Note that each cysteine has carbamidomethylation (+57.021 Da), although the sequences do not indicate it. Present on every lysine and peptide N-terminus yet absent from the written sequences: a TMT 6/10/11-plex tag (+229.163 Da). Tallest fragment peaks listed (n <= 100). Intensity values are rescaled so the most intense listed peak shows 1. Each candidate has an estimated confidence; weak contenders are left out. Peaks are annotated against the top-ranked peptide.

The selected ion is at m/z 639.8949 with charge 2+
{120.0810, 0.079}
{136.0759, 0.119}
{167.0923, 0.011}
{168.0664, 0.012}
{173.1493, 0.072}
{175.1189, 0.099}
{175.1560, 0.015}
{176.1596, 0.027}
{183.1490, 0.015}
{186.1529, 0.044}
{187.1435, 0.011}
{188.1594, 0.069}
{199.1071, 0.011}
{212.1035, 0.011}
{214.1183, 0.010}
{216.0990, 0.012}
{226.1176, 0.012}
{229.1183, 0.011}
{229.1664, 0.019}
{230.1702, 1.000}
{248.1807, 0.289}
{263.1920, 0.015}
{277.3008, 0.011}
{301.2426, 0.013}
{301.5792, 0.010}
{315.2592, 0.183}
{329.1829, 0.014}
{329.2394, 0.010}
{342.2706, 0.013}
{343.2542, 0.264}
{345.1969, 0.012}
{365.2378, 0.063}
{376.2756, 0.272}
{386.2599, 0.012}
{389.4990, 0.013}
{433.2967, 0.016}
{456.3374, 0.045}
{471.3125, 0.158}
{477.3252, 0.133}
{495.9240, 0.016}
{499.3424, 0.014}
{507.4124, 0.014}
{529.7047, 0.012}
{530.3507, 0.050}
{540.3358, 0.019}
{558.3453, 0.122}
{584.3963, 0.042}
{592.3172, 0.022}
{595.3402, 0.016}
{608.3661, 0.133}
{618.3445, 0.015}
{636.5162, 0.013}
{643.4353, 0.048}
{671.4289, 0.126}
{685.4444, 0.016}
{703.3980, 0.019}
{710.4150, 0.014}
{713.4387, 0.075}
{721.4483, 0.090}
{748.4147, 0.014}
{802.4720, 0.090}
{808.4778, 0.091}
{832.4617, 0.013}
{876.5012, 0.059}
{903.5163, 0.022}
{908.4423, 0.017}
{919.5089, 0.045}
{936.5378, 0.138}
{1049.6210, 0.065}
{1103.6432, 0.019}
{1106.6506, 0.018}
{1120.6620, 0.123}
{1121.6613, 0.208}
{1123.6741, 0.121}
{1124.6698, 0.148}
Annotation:
  376.28 y1
  477.33 y2
  608.37 y3
  721.45 y4
  808.48 y5
  936.54 y6
  343.25 b1
  471.31 b2
  558.35 b3
  671.43 b4
  802.47 b5
  903.52 b6
  919.51 y6-NH3
  540.34 b3-H2O
  315.26 a1
  530.35 a3
  643.44 a4
  329.18 int. QSL
  230.17 whole tag
Proposed sequence: IQSLMTK - 99%
PTMs: only the fixed ones; Error: -2.4 ppm; Share of listed intensity explained: 57%; Cleavages seen: 6 of 6; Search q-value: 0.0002; Species: Homo sapiens; Precursor neutral mass: 1277.775 Da

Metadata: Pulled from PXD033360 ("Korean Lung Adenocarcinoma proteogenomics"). Origin (species): Homo sapiens. Sample conditions: material: lung tissue; clinical group: never-smoker lung adenocarcinoma without EGFR or ALK alteration; extract: tryptic peptides, high-pH reversed-phase fraction, global proteome; fraction: 3. Digestion enzyme: trypsin. MS/MS on Q Exactive, fragmentation by HCD.